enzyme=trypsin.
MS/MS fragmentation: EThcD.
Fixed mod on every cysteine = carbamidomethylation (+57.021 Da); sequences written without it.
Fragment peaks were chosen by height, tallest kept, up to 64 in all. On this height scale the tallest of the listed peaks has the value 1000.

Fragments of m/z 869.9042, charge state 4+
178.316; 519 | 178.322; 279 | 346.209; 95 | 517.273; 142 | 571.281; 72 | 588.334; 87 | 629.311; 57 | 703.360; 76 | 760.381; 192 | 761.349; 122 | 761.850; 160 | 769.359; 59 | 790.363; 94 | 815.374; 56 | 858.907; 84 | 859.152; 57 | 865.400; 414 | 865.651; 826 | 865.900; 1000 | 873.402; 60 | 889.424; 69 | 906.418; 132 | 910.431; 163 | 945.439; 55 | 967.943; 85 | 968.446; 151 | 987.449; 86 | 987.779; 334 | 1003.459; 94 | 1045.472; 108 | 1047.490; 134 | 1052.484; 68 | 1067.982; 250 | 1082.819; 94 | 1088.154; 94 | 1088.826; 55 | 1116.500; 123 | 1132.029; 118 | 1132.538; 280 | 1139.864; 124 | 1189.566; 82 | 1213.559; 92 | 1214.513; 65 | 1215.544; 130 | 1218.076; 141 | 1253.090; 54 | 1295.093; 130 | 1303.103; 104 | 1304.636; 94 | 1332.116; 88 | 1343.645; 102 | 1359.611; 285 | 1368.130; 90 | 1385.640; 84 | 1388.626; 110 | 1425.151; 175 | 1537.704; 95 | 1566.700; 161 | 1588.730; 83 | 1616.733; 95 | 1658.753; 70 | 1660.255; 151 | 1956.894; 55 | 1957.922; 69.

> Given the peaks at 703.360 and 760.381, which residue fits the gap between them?
Spacing 57.021 -> glycine (G), residue mass 57.021.

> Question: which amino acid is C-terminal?
That is arginine (R).

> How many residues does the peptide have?
Length: 33 residues.

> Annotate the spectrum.
ion	m/z
prec-NH3++++ M+1	865.900
prec-NH3++++	865.651
prec-H2O++++	865.400
z26++	1359.611
c20++	1132.538
z22++	1067.982
c7	760.381
c27++	1425.151
z19++	910.431
z30++	1566.700
z16++ M+1	761.850
z20++ M+1	968.446
c32++	1660.255
y5	517.273
c22++	1218.076
c18++	1047.490
b26+++	906.418
c10	1215.544
b24++	1295.093
y12	1116.500
z16++	761.349
z23++	1132.029
y25++	1303.103
c11	1343.645
y16	1537.704
c3	346.209
c31++	1616.733
y31+++	1088.154
z21++	1003.459
z31+++	1082.819
z24++	1213.559
c25++	1332.116
c5	588.334
b28+++	987.449
z20++	967.943
z15+H	1385.640
c21++	1189.566
c6	703.360
c14	1658.753
c8	889.424
c9	1052.484
z13	1214.513
z9+H	873.402
y16++	769.359
z6	629.311
z8	815.374
y10	945.439

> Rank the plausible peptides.
1. ITNEIDGEYYKEADLQGHLGNGNGGADQPTGSR, 99%

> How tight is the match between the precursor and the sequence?
Theoretical m/z = 869.9042, thus error = 0.0 ppm.